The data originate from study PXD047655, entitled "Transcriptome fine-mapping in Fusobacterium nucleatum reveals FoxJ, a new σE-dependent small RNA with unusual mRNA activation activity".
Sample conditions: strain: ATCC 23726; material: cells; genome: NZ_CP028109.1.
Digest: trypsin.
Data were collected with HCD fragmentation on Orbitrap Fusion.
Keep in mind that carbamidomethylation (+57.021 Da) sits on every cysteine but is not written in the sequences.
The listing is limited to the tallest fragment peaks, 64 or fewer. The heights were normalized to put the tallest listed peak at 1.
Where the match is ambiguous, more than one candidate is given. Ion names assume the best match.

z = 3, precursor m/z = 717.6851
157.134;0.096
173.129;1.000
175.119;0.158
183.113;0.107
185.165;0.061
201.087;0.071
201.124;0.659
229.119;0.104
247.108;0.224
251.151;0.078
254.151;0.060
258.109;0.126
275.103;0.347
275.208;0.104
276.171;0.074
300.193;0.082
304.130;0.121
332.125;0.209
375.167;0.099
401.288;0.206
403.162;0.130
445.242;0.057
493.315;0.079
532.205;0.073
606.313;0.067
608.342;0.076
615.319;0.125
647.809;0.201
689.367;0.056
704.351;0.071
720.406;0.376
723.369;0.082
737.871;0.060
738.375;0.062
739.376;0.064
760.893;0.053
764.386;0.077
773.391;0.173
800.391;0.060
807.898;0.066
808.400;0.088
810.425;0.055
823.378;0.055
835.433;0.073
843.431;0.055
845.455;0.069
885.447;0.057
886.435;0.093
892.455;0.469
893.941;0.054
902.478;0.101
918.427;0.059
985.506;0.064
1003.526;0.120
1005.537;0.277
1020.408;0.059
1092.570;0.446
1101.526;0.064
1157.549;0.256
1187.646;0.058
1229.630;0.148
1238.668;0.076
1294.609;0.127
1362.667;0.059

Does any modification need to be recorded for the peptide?
Yes, as follows: cyclisation to pyroglutamate on the N-terminus.

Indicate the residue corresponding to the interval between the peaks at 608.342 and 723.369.
The difference is 115.027, which corresponds to aspartate (D), residue mass 115.027.

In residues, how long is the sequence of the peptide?
The peptide has 19 residues.

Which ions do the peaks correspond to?
y(2)	275.208
y(4)	493.315
y(5)	608.342
y(6)	723.369
y(7)	886.435
y(8)	985.506
y(10)	1157.549
y(11)	1294.609
y(11)++	647.809
y(12)++	704.351
y(13)++	760.893
y(14)++	810.425
b(2)	275.103
b(3)	332.125
b(4)	403.162
b(5)	532.205
a(2)	247.108
a(3)	304.130
a(4)	375.167
int. GAE	258.109

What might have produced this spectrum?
{"(pyro)-QYGAEVILHGDVYDDAFKK": 0.99}

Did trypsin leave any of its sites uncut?
Missed sites: 1, after K18.

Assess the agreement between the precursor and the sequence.
m/z calculated: 717.6846. Resulting error: +0.7 ppm.

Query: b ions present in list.
b2, b3, b4 and b5.

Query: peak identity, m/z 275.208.
m/z 275.208 = y(2); the last 2 residues (KK), charge 1+.